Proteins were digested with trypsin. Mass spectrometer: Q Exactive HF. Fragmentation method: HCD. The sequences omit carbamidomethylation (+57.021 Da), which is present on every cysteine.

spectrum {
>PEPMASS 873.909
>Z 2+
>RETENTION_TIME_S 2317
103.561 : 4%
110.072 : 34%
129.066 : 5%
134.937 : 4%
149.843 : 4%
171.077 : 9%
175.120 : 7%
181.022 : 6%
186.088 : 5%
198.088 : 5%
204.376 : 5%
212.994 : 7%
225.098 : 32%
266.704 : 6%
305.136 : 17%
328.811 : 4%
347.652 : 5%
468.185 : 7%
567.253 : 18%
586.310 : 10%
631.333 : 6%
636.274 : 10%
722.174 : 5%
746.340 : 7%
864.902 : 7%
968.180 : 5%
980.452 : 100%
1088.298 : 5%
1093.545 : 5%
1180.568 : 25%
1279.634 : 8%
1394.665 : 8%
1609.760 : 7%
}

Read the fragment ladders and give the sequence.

The precursor at m/z 873.909 with charge 2+ has a neutral mass of 1745.803 Da.

y ions read from the C-terminal end; the starting point is water plus a proton (19.018):
y1 175.120: +156.102 = R
y 586.310: +411.190 = an unresolved gap
y 746.340: +160.030 = C(+57.02)
y 980.452: +234.112 = a gap (could be A + Y, or F + S, or H + P, in either order)
y 1093.545: +113.093 = L/I
y 1180.568: +87.023 = S
y 1279.634: +99.066 = V
y 1394.665: +115.031 = D
y 1609.760: +215.095 = a gap (could be N + T, or Q + S, in either order)
Last y ion to MH+: 137.05 = H

Series: b; read from: N-terminus; start: a proton (1.007):
b2 225.098: +224.091 = a gap (could be H + S, in either order)
b4 468.185: +243.087 = a gap (could be D + Q, or E + N, or G + W, in either order)
b5 567.253: +99.068 = V

Across the two ladders, b 225.098 to the complement of y 1609.760: 87.04 = S
Across the two ladders, b 225.098 to the complement of y 1394.665: 128.06 = Q

The steps fix HSQDVSL[gap 234.112]C[gap 411.190]R, where a mass stands for residues that they leave open. L stands for leucine or isoleucine, which have the same mass.

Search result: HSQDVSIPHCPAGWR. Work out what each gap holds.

The gap of 234.112 is PH, calculated 234.112.
The gap of 411.190 is PAGW, calculated 411.191.
Peptide mass: 1745.806 Da (calculated).

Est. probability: 99%
Fragment assignments: 110.07 is imm(H), 129.07 is int AG, 175.12 is y1, 225.10 is b2, 468.19 is b4, 567.25 is b5, 586.31 is y5, 636.27 is b6-H2O, 746.34 is y6, 864.90 is precursor-H2O++, 980.45 is y8, 1093.55 is y9, 1180.57 is y10, 1279.63 is y11, 1394.67 is y12, 1609.76 is y14